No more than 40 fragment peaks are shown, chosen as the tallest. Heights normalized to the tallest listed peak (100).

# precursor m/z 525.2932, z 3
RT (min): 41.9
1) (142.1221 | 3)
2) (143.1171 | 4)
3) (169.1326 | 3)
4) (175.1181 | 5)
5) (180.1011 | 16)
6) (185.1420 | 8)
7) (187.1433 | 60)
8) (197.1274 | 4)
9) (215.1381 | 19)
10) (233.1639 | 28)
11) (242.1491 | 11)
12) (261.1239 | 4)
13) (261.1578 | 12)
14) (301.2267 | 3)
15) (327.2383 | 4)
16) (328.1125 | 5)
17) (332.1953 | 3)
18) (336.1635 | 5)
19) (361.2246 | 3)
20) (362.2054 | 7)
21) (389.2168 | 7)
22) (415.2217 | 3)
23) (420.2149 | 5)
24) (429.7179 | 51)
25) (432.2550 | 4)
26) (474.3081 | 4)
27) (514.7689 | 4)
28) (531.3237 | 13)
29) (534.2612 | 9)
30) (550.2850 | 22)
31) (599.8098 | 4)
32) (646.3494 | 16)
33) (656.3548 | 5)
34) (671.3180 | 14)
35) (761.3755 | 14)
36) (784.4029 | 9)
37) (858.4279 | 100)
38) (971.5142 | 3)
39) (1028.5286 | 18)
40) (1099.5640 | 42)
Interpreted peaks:
175.1181 → y1 +R
432.2550 → y3 +KE
531.3237 → y4 +V
646.3494 → y5 +D
761.3755 → y6 +D
858.4279 → y7 +P
429.7179 → y7++
971.5142 → y8 +L
1028.5286 → y9 +G
514.7689 → y9++
1099.5640 → y10 +A
550.2850 → y10++
215.1381 → b2 +TI
362.2054 → b3 +F
197.1274 → b2-H2O
187.1433 → a2
233.1639 → int(IF-CO)
242.1491 → int(IAG)
261.1578 → int(IF)
328.1125 → int(PDD)
332.1953 → int(FIA)
389.2168 → int(FIAG)
Candidate sequences:
#1 TIFIAGLPDDVKER, almost certain
Mods: none
Molecular formula: C71H116N18O22
Precursor mass error: +4.2 ppm
Share of listed intensity explained: 81%
Cleavages seen: 11 of 13
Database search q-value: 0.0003
Measured neutral mass: 1572.858 Da
Order not shown by the fragments: T1-I2, K12-E13

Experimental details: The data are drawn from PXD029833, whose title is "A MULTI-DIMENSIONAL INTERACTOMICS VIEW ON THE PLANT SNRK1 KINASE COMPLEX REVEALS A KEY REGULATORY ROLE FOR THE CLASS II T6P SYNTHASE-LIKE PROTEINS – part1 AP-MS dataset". Species sampled: Arabidopsis thaliana. Enzyme: trypsin.